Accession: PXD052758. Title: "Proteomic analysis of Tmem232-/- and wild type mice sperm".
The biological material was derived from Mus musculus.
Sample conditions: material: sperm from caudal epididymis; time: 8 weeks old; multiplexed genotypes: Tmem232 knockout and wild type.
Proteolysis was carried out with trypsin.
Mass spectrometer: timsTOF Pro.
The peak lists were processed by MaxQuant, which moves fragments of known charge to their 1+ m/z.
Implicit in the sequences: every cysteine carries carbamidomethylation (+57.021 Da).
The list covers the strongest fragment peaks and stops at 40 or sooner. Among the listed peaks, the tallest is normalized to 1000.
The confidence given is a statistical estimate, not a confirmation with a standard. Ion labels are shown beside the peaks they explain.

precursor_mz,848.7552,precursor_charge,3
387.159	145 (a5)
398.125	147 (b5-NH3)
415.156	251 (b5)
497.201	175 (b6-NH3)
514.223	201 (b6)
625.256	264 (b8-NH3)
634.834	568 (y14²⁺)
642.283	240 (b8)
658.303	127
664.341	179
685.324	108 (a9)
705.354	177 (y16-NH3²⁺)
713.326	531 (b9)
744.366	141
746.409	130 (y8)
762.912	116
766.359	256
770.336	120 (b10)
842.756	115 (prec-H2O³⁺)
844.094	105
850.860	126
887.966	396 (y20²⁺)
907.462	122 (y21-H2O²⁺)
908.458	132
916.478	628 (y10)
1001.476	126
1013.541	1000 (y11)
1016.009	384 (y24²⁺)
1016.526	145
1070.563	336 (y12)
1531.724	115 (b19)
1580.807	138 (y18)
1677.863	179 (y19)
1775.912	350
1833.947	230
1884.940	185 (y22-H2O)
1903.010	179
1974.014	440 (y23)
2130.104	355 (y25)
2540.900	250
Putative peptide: GNDGAVGAAGPPGPTGPTGPP(+15.99)GFPGAVGAK
Conf.: 30%
Next best: GNDGAVGAAGPPGPTGPTGPPGFP(+15.99)GAVGAK (5%)
The peaks do not settle the modification site.